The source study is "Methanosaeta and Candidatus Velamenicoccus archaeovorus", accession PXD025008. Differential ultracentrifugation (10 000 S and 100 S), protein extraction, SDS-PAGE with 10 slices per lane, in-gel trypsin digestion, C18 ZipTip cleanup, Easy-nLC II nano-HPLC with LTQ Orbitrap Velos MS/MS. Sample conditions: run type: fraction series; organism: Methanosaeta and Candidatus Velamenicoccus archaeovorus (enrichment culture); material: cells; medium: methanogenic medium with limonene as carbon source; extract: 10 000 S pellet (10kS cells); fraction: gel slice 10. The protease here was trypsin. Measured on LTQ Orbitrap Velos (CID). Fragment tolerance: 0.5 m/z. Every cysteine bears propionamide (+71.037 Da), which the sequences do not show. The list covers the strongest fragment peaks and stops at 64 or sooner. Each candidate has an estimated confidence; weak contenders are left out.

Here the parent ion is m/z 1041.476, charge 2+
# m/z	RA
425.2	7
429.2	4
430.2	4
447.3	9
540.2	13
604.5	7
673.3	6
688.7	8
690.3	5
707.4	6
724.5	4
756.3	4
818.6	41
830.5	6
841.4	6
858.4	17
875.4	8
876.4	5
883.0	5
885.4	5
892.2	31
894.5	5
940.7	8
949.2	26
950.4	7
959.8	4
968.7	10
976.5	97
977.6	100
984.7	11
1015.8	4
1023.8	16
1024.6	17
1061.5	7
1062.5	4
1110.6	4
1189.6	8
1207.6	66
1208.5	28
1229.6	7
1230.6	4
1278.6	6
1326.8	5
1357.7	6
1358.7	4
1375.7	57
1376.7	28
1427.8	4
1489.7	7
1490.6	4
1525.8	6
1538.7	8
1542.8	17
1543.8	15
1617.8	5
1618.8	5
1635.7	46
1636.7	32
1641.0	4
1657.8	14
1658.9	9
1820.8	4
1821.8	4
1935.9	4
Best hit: NANFPYPAPPKETDDYDK
Conf.: very high
PTMs: none; Elemental formula: C94H132N22O32; Monoisotopic mass: 2080.9378 Da; Explained intensity: 64%; Backbone bonds with an ion: 16 of 17; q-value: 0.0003; Measured neutral mass: 2080.937 Da; Stretches of unproven order: P10-K11
Labelled peaks: y10 at 1207.6; y12 at 1375.7; y14 at 1635.7; y14²⁺ at 818.6; y14 isotope at 1636.7; y15²⁺ at 892.2; y12 isotope at 1376.7; y10 isotope at 1208.5; y16²⁺ at 949.2; b14 at 1542.8; b8-NH3 at 858.4; b14 isotope at 1543.8; b15 at 1657.8; y4 at 540.2; y17²⁺ at 984.7; b17²⁺ at 968.7; b4 at 447.3; b15 isotope at 1658.9; y13 at 1538.7; b8 at 875.4; y10-H2O at 1189.6; y3 at 425.2; y10²⁺ at 604.5; y11 at 1278.6; b14-NH3 at 1525.8; y12-H2O at 1357.7; b6 at 707.4; b6-NH3 at 690.3; b12 at 1326.8; y7 at 885.4; b8 isotope at 876.4; y14-H2O at 1617.8; y15-H2O²⁺ at 883.0; b17 at 1935.9; y6 at 756.3; b4-H2O at 429.2; y9 at 1110.6; b16 at 1820.8; b16 isotope at 1821.8; b13 at 1427.8